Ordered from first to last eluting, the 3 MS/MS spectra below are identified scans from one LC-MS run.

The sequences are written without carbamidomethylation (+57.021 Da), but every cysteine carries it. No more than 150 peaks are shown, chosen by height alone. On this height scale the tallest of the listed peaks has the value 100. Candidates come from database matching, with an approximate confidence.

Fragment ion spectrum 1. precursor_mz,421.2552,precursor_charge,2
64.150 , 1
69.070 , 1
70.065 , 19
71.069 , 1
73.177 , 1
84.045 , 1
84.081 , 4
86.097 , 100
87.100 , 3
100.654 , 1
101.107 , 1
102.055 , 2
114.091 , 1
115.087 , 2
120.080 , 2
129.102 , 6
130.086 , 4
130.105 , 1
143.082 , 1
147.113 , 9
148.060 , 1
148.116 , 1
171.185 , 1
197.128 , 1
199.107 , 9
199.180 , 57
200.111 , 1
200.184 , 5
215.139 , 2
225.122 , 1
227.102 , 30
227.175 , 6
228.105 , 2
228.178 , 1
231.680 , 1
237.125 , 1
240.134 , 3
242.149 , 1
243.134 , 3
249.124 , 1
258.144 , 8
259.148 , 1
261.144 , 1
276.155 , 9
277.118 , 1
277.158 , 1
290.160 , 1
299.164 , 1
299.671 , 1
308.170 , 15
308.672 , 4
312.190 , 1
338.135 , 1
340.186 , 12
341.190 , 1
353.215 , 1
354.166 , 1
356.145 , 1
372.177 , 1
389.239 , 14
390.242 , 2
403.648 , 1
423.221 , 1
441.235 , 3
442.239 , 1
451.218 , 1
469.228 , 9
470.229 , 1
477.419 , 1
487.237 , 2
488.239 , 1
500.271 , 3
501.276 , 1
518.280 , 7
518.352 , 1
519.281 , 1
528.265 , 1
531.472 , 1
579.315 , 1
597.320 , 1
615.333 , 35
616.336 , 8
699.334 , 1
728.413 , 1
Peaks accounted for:
immonium P: 70.065
immonium P M+1: 71.069
immonium E-H2O: 84.045
immonium K-NH3: 84.081
immonium L/I: 86.097
immonium L/I M+1: 87.100
immonium K: 101.107
immonium E: 102.055
y1-H2O: 129.102
y1-NH3: 130.086
y1-H2O M+1: 130.105
y1: 147.113
y1 M+1: 148.116
int. PE-CO: 199.107
a2: 199.180
int. PE-CO M+1: 200.111
a2 M+1: 200.184
int. EI-CO: 215.139
int. EI-H2O: 225.122
int. PE: 227.102
b2: 227.175
int. PE M+1: 228.105
b2 M+1: 228.178
int. EI: 243.134
y2-H2O: 258.144
y2-H2O M+1: 259.148
y2: 276.155
y2 M+1: 277.158
y5-H2O++: 299.164
y5++: 308.170
y5++ M+1: 308.672
int. IPE: 340.186
int. IPE M+1: 341.190
int. EIE-H2O: 354.166
int. EIE: 372.177
y3: 389.239
y3 M+1: 390.242
int. PEIE: 469.228
int. PEIE M+1: 470.229
y4-H2O: 500.271
y4-H2O M+1: 501.276
y4: 518.280
y4 M+1: 519.281
y5-H2O: 597.320
y5: 615.333
y5 M+1: 616.336
y6: 728.413
Suggested sequence: LIPEIEK (prob. 95%); LLPELEK (prob. 5%)
The I/L forms fit the peaks equally well.
Modified residues: none
Chemical formula: C39H68N8O12
Intensity explained: 94%
Precursor neutral mass: 840.496 Da

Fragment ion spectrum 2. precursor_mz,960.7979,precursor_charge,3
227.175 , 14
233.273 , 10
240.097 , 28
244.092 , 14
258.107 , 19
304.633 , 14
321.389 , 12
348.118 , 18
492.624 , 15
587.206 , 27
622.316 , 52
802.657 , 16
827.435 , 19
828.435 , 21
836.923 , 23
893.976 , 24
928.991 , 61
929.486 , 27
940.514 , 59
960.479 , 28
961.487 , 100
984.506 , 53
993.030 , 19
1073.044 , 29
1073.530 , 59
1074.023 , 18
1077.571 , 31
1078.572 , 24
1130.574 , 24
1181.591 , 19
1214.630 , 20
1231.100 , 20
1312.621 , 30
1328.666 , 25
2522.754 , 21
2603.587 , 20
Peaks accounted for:
b2-H2O: 240.097
int. EN: 244.092
b2: 258.107
y7: 827.435
y7 M+1: 828.435
y15++: 836.923
y17++: 928.991
y17++ M+1: 929.486
y8: 940.514
y18-NH3++: 984.506
y18++: 993.030
y19++: 1073.044
y9: 1077.571
y9 M+1: 1078.572
y10: 1214.630
y11: 1328.666
Suggested sequence: EQYDSLCQALTSGVNHHLQENPAIR (prob. 90%)
Modified residues: only the fixed ones
Chemical formula: C121H190N38O42S
Intensity explained: 47%
Precursor neutral mass: 2879.372 Da

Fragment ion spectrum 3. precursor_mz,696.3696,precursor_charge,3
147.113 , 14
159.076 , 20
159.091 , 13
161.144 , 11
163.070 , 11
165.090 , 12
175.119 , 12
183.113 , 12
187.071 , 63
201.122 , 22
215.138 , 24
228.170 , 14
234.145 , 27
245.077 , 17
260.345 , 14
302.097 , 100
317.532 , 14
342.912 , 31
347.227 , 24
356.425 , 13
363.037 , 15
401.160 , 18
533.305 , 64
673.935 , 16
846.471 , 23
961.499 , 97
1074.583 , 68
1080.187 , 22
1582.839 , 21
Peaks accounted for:
y1: 147.113
a2: 159.076
immonium W: 159.091
int. VT-H2O: 183.113
b2: 187.071
int. VT: 201.122
int. TL: 215.138
y2: 234.145
int. DE: 245.077
b3: 302.097
y3: 347.227
y4: 533.305
y7: 846.471
y8: 961.499
y9: 1074.583
Suggested sequence: DADVVTLEGIIDEAIWLSK (prob. 99%)
Modified residues: none
Chemical formula: C94H151N21O32
Intensity explained: 72%
Precursor neutral mass: 2086.087 Da

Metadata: Species: Mytilus edulis. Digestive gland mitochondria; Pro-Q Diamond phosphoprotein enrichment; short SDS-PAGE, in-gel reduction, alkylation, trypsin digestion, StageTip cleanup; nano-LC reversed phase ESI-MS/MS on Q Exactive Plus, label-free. Experimental condition: material: digestive gland mitochondria; extract: phosphoprotein enrichment; treatment: hypoxia-reoxygenation (10 min anoxia, 15 min reoxygenation). The digesting enzyme was trypsin.